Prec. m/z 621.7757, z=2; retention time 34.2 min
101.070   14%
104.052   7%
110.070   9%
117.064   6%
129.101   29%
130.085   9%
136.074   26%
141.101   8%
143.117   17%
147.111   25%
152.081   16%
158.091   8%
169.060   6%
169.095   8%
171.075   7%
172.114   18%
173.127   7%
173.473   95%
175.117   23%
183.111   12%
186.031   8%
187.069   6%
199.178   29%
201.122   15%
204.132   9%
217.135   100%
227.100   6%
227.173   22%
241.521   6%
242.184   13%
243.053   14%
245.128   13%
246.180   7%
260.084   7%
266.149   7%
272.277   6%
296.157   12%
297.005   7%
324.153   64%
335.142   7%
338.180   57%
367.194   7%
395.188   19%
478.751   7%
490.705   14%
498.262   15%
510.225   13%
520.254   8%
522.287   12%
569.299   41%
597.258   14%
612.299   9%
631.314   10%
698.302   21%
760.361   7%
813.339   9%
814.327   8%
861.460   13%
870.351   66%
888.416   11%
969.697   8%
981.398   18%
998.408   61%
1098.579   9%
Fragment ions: 175.117 y1+, 338.180 y2+, 510.225 y4+, 597.258 y5+, 698.302 y6+, 813.339 y7+, 870.351 y8+, 998.408 y9+, 245.128 b2+, 158.091 y1-NH3+, 490.705 y9-H2O++, 217.135 a2+, 260.084 int. SGD, 101.070 imm(Q), 104.052 imm(M), 136.074 imm(Y)
Possible identities:
* MIQGDTSGDYR: 99%
PTMs: none
Monoisotopic mass: 1241.5347 Da
Precursor mass error: +1.8 ppm
Share of listed intensity explained: 39%
Backbone bonds with an ion: 8 of 10
Taxon: Labeo rohita
Neutral mass: 1241.537 Da
Residues the ladder does not order: M1-I2, G8-D9

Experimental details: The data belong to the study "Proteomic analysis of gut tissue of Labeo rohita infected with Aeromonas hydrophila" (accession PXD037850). The material is from Labeo rohita. The protein sample was treated with trypsin for digestion. Fragment spectra were generated by HCD and measured on Orbitrap Fusion.